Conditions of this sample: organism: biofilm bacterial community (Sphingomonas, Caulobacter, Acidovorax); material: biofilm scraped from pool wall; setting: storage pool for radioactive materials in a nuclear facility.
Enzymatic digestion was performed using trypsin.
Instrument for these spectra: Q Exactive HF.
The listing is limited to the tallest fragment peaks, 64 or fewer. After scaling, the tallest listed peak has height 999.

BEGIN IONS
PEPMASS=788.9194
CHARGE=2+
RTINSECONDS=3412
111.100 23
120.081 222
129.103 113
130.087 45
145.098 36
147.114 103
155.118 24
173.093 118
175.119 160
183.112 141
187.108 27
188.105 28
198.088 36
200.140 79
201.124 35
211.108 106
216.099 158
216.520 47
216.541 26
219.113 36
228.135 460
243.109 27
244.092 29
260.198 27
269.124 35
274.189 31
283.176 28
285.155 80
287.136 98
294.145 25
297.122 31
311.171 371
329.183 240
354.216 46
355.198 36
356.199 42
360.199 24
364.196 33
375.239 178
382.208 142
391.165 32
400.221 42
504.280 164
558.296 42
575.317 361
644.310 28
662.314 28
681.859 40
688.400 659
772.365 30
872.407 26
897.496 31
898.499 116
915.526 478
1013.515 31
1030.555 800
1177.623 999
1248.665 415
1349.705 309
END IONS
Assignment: LNTAFDQVLAETVR (confident)
Explained intensity: 89%
Bond coverage: 11 of 13
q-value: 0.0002
Precursor neutral mass: 1575.824 Da
Stretches of unproven order: L1-N2, Q7-V8
Matched peaks:
* 1177.623 = y10
* 1030.555 = y9
* 688.400 = y6
* 915.526 = y8
* 228.135 = b2
* 1248.665 = y11
* 311.171 = b3-H2O
* 575.317 = y5
* 1349.705 = y12
* 329.183 = b3
* 120.081 = immonium F
* 375.239 = y3
* 504.280 = y4
* 175.119 = y1
* 216.099 = int(NT)
* 382.208 = b4-H2O
* 183.112 = int(TV-H2O)
* 173.093 = int(TA)
* 898.499 = y8-NH3
* 211.108 = b2-NH3
* 287.136 = int(NTA)
* 200.140 = a2
* 558.296 = y5-NH3
* 400.221 = b4
* 145.098 = int(TA-CO)
* 198.088 = int(NT-H2O)
* 219.113 = int(AF)
* 269.124 = int(NTA-H2O)
* 201.124 = int(TV)
* 391.165 = int(FDQ)
* 274.189 = y2
* 772.365 = b7-H2O
* 244.092 = int(DQ)
* 188.105 = int(NT-CO)
* 662.314 = b6
* 644.310 = b6-H2O
* 872.407 = b8-NH3